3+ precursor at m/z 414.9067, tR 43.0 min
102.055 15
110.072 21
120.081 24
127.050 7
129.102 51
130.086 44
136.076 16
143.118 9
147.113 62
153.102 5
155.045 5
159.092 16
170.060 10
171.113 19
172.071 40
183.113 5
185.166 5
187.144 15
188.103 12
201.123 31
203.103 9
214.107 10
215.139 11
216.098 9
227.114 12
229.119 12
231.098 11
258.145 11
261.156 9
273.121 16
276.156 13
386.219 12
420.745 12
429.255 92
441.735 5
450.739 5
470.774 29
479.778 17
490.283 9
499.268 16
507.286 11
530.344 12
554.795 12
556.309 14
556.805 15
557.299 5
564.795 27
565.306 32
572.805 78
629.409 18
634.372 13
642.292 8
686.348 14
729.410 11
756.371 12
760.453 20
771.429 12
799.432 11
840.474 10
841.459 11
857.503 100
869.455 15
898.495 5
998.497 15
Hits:
  IGNTPMVRINK | 0.99
Modifications: none; Cleavages seen: 9 of 10; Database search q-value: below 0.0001; Protein match: Cystathionine beta-synthase (Cbs, Q91WT9); Protein positions: 81-91; Taxon: Mus musculus; Observed mass: 1241.698 Da
Peak labels: y1-H2O at 129.102; y1-NH3 at 130.086; a2 at 143.118; y1 at 147.113; b2-H2O at 153.102; b2 at 171.113; internal GN at 172.071; internal NT-CO at 188.103; internal NT at 216.098; y2 at 261.156; internal GNT at 273.121; y7-NH3++ at 420.745; y7++ at 429.255; y8-H2O++ at 470.774; y8++ at 479.778; y4 at 530.344; y10-H2O++ at 556.309; y10++ at 565.306; y5 at 629.409; y6 at 760.453; y7-NH3 at 840.474; y7 at 857.503

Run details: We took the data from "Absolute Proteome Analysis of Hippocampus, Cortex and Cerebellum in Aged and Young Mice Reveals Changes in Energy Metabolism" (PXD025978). Source organism: Mus musculus. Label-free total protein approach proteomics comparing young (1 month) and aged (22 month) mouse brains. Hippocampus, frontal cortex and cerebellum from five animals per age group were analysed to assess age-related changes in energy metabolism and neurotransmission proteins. Conditions of this sample: strain: C57BL/10J; extract: SDS lysate, MED FASP LysC and trypsin digest. Protease for the digest: trypsin. Spectra were recorded on Q Exactive HF using HCD fragmentation.